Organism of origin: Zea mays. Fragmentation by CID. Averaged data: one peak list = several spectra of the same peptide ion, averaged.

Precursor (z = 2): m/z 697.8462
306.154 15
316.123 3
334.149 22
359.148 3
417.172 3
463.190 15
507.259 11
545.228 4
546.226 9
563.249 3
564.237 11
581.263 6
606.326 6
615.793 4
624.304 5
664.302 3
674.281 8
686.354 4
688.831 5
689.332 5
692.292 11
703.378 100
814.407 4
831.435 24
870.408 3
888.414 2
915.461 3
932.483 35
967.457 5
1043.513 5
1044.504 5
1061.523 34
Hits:
#1 FWETQPVGQFR, probability 0.99
PTMs: none; Calculated monoisotopic mass: 1393.6779 Da; Share of listed intensity explained: 96%; Order not fixed by the main ion series: G8-R11
What each peak is: 306.154 (a2) | 316.123 (internal WE) | 334.149 (b2) | 359.148 (internal ETQ) | 417.172 (internal WET) | 463.190 (b3) | 507.259 (y4) | 545.228 (internal WETQ) | 546.226 (b4-H2O) | 564.237 (b4) | 606.326 (y5) | 615.793 (y10-NH3^2+) | 624.304 (y10^2+) | 664.302 (a5) | 674.281 (b5-H2O) | 686.354 (y6-NH3) | 688.831 (prec-H2O^2+) | 689.332 (prec-H2O^2+ isotope) | 692.292 (b5) | 703.378 (y6) | 814.407 (y7-NH3) | 831.435 (y7) | 870.408 (b7-H2O) | 888.414 (b7) | 915.461 (y8-NH3) | 932.483 (y8) | 1043.513 (y9-H2O) | 1044.504 (y9-NH3) | 1061.523 (y9)